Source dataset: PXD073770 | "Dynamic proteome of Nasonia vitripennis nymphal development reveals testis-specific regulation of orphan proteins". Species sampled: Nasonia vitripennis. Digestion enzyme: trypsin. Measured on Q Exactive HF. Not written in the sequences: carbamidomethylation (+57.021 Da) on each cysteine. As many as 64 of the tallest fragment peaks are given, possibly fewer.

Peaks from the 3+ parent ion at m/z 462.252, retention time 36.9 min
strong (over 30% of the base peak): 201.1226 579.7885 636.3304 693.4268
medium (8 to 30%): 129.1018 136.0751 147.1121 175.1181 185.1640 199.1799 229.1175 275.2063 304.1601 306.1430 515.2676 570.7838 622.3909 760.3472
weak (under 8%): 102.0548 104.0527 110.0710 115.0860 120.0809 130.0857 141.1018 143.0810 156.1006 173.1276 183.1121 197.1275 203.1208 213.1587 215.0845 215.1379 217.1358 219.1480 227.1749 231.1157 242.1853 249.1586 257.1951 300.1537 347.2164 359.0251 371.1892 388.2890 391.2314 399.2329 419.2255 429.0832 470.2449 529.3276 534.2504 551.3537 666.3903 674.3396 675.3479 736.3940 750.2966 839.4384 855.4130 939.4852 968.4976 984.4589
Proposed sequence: ILELRPETEER (0.99)
Modified residues: none | Cleavages seen: 7 of 10 | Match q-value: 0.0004
Explained peaks: 102.0548 (immonium E); 175.1181 (y1); 199.1799 (a2); 227.1749 (b2); 304.1601 (y2); 399.2329 (internal-ELR); 515.2676 (y8^2); 534.2504 (y4); 570.7838 (y9-18^2); 579.7885 (y9^2); 636.3304 (y10^2); 760.3472 (y6)